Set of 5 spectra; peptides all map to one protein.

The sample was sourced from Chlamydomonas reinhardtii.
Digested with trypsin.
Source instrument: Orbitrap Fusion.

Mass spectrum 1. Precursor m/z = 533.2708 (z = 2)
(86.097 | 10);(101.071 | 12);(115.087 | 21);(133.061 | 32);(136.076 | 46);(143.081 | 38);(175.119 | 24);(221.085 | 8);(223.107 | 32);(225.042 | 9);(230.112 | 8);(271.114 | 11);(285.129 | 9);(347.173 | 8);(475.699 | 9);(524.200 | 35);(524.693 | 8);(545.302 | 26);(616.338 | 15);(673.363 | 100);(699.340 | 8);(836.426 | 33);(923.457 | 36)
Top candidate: AASYGAALADR (prob. 99%)
Fragment assignments:
- 175.119: y1
- 545.302: y5
- 616.338: y6
- 673.363: y7
- 836.426: y8
- 923.457: y9
- 143.081: b2
- 230.112: b3
- 115.087: a2
- 86.097: immonium L/I
- 136.076: immonium Y

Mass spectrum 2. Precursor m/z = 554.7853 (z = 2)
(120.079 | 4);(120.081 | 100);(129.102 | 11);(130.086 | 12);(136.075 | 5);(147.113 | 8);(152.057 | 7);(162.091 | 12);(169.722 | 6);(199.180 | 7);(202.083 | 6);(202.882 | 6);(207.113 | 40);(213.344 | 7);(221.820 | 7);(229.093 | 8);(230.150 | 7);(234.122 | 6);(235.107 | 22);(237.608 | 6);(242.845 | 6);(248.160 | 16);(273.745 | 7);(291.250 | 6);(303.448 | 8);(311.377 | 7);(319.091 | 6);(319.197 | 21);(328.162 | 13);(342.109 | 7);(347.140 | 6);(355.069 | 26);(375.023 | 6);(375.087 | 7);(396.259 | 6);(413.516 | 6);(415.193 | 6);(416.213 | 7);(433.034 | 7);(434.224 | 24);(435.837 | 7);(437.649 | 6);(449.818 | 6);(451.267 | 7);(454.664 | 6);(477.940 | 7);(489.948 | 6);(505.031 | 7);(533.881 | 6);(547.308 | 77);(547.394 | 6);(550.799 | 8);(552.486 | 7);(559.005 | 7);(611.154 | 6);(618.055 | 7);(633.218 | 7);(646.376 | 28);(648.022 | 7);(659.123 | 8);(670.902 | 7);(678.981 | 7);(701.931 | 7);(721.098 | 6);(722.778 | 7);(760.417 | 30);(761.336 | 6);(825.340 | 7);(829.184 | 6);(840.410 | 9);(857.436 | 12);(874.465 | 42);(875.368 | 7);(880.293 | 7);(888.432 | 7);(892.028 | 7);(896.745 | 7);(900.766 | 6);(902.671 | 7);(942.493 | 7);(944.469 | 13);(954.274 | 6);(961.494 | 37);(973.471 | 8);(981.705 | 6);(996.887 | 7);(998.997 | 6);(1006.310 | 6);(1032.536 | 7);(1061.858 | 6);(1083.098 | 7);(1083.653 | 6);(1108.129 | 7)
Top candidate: FSNNVLDATK (prob. 99%)
Fragment assignments:
- 147.113: y1
- 248.160: y2
- 319.197: y3
- 434.224: y4
- 547.308: y5
- 646.376: y6
- 760.417: y7
- 874.465: y8
- 961.494: y9
- 235.107: b2
- 129.102: y1-H2O
- 130.086: y1-NH3
- 230.150: y2-H2O
- 416.213: y4-H2O
- 857.436: y8-NH3
- 944.469: y9-NH3
- 207.113: a2
- 202.083: internal SN
- 229.093: internal NN
- 328.162: internal NNV
- 415.193: internal SNNV
- 120.081: immonium F

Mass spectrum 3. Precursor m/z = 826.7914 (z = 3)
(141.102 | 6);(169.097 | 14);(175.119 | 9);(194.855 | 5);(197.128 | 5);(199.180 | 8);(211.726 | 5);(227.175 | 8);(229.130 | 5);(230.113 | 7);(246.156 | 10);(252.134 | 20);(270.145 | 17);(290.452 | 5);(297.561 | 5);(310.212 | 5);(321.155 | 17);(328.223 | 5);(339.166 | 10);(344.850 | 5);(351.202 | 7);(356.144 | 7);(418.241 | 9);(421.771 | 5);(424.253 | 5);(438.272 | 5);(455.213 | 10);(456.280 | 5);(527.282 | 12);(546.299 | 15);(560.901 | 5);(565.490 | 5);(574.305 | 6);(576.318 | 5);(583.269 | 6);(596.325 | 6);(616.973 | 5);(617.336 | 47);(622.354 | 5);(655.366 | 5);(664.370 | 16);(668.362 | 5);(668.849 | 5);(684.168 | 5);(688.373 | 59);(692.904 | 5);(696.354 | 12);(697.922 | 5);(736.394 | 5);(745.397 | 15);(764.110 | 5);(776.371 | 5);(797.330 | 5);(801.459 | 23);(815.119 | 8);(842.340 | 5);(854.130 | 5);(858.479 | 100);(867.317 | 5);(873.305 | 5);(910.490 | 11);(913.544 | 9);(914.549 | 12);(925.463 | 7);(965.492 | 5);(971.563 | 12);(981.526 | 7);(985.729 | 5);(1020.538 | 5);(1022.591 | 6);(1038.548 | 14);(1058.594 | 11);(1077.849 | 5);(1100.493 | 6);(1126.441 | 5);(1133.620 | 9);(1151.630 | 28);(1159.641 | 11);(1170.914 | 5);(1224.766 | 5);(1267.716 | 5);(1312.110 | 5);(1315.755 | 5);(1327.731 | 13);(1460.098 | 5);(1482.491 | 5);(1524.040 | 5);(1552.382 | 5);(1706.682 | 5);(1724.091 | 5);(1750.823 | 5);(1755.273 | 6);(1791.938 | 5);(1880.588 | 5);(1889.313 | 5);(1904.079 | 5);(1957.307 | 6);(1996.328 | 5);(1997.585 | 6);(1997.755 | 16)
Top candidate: LLTQPEEVAGLPATSLGLAAQTAAR (prob. 99%)
Fragment assignments:
- 175.119: y1
- 246.156: y2
- 418.241: y4
- 546.299: y5
- 617.336: y6
- 688.373: y7
- 801.459: y8
- 858.479: y9
- 971.563: y10
- 1058.594: y11
- 1159.641: y12
- 1327.731: y14
- 664.370: y14 2+
- 227.175: b2
- 328.223: b3
- 456.280: b4
- 910.490: b8
- 981.526: b9
- 1038.548: b10
- 1151.630: b11
- 229.130: y2-NH3
- 655.366: y14-H2O 2+
- 310.212: b3-H2O
- 438.272: b4-H2O
- 1020.538: b10-H2O
- 1133.620: b11-H2O
- 199.180: a2
- 141.102: internal PA-CO
- 169.097: internal PA
- 230.113: internal TQ
- 252.134: internal PAT-H2O
- 270.145: internal PAT
- 356.144: internal PEE
- 455.213: internal PEEV
- 527.282: internal PATSLG
- 583.269: internal PEEVAG

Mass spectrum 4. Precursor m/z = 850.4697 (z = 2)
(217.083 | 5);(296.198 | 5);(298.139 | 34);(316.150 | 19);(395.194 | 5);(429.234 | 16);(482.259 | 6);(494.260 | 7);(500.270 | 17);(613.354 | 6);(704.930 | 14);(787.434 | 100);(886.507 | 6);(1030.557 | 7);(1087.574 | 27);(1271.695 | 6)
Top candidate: DTVLALGGSVPPAEVFK (prob. 99%)
Fragment assignments:
- 787.434: y7
- 886.507: y8
- 1030.557: y10
- 1087.574: y11
- 1271.695: y13
- 217.083: b2
- 316.150: b3
- 429.234: b4
- 500.270: b5
- 613.354: b6
- 298.139: b3-H2O
- 482.259: b5-H2O
- 395.194: internal PPAE
- 494.260: internal PPAEV

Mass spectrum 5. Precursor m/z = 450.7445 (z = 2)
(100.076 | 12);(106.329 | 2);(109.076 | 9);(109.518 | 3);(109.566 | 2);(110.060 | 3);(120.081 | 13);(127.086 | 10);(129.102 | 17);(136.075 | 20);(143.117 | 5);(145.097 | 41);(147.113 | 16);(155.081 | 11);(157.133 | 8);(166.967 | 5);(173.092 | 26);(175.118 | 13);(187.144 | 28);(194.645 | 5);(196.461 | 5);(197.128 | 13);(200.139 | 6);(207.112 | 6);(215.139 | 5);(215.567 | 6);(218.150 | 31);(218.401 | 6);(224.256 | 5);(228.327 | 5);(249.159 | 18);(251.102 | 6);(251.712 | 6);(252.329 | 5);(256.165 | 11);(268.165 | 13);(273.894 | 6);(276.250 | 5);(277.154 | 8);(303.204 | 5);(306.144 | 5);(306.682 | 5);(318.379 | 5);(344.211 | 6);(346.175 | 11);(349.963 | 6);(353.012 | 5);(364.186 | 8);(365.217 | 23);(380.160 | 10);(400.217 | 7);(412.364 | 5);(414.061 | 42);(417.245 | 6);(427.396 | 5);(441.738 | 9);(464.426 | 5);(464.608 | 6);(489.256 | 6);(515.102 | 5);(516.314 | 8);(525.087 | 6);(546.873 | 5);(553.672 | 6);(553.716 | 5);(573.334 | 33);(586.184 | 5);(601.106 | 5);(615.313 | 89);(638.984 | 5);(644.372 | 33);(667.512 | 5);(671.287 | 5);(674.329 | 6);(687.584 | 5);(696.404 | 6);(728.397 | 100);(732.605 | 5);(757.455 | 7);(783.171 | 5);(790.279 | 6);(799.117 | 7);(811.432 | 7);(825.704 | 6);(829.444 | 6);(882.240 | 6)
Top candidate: ATLYSFAK (prob. 99%)
Fragment assignments:
- 147.113: y1
- 218.150: y2
- 365.217: y3
- 615.313: y5
- 728.397: y6
- 829.444: y7
- 173.092: b2
- 129.102: y1-H2O
- 200.139: y2-H2O
- 811.432: y7-H2O
- 155.081: b2-H2O
- 268.165: b3-H2O
- 145.097: a2
- 441.738: precursor-H2O 2+
- 187.144: internal TL-CO
- 197.128: internal TL-H2O
- 215.139: internal TL
- 249.159: internal LY-CO
- 251.102: internal YS
- 277.154: internal LY
- 306.144: internal SFA
- 346.175: internal LYS-H2O
- 364.186: internal LYS
- 120.081: immonium F
- 136.075: immonium Y

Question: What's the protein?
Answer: oligopeptidase A (CHLRE_13g572900v5, A0A2K3CZT0).

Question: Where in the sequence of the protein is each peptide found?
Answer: FSNNVLDATK (251-260), LLTQPEEVAGLPATSLGLAAQTAAR (265-289), AASYGAALADR (389-399), ATLYSFAK (603-610), DTVLALGGSVPPAEVFK (738-754).

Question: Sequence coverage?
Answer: 71 of the 778 residues, or 9%.